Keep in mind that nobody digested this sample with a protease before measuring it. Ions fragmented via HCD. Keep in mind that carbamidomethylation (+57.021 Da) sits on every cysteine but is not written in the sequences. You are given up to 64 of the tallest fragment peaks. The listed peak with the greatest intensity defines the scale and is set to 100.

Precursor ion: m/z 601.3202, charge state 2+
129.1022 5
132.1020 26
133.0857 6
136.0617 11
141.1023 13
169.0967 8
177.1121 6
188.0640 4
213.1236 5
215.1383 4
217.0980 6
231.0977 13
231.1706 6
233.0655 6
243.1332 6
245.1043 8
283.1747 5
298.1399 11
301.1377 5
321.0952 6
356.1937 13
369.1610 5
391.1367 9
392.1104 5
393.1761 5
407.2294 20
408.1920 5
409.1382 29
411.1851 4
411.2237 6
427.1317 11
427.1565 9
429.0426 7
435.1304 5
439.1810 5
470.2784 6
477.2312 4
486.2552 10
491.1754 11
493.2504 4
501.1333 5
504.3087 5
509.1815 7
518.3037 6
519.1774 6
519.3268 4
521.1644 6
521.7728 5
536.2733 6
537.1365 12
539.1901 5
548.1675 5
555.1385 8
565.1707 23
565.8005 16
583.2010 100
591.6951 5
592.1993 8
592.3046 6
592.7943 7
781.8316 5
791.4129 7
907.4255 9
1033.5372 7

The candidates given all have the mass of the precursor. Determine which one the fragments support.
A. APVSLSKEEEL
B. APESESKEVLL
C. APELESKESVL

Chosen: C (APELESKESVL). b and y ions with a match: 4 for A, 5 for B and 8 for C.

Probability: 99%
Assignments: 132.1020 is y1; 141.1023 is a2; 169.0967 is b2; 231.1706 is y2; 298.1399 is b3; 411.2237 is b4; 477.2312 is b9-H2O^2; 565.8005 is y10^2; 791.4129 is y7; 1033.5372 is y9